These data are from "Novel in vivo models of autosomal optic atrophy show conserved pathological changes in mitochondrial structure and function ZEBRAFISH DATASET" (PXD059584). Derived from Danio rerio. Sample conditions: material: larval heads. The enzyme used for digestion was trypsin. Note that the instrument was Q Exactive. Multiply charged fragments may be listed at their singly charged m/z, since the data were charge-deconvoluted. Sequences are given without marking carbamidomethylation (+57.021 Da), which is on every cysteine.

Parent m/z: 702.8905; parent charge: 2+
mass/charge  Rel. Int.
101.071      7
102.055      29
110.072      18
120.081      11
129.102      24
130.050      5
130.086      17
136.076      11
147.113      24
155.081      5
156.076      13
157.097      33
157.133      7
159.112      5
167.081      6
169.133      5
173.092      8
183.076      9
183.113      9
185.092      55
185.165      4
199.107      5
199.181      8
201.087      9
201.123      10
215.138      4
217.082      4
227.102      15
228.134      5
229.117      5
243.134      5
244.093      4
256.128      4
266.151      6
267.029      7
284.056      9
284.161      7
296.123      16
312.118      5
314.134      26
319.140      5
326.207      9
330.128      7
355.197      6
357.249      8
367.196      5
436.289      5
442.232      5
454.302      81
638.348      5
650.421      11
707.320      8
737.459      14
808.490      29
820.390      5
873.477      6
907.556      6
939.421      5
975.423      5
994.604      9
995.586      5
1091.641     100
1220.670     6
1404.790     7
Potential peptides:
1. SPEPSVASPVPPIK: 99%
PTMs: none
Calculated mass: 1403.7660 Da
Precursor error: +0.3 ppm
Bonds covered: 10 of 13
Taxon: Danio rerio
Precursor neutral mass: 1403.766 Da
Order not fixed by the main ion series: S1-P2, P9-V10, P12-I13
Peak assignments: y1 +K = 147.113, y3 +PI = 357.249, y4 +P = 454.302, y6 +PV = 650.421, y7 +S = 737.459, y8 +A = 808.490, y9 +V = 907.556, y10 +S = 994.604, y11 +P = 1091.641, y12 +E = 1220.670, b2 +SP = 185.092, b3 +E = 314.134, y1-H2O = 129.102, y1-NH3 = 130.086, y4-H2O = 436.289, b2-H2O = 167.081, b3-H2O = 296.123, a2 = 157.097, int PE-CO = 199.107, int PE = 227.102, int ASP = 256.128, int PSV-H2O = 266.151, int PSV = 284.161, int PSVA = 355.197, int PSVAS = 442.232, E immonium = 102.055